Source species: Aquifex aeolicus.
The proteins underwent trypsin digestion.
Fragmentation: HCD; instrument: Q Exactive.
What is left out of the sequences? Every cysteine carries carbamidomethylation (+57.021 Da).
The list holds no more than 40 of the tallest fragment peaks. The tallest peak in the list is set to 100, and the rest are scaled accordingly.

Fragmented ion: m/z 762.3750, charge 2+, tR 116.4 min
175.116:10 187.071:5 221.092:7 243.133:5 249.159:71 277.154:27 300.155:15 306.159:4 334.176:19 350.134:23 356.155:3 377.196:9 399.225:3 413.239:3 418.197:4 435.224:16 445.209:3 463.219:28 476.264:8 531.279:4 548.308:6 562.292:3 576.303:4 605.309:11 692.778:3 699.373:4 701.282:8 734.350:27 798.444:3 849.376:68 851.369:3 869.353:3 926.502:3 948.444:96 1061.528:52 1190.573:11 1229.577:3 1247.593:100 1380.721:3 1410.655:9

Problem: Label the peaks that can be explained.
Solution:
ion	m/z
y1 +R	175.12
y2 +M	306.16
y3 +A	377.20
y4 +V	476.26
y5 +E	605.31
y6 +E	734.35
y7 +D	849.38
y8 +V	948.44
y9 +I	1061.53
y10 +E	1190.57
y11 +G	1247.59
y12 +Y	1410.66
b2 +LY	277.15
b3 +G	334.18
b4 +E	463.22
b5 +I	576.30
y11-H2O	1229.58
b4-H2O	445.21
a2	249.16
a4	435.22
a5	548.31
GE internal	187.07
YG internal	221.09
EI internal	243.13
GEI internal	300.16
YGE internal	350.13
GEIV internal	399.23

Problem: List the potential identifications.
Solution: LYGEIVDEEVAMR
Estimated probability: 99%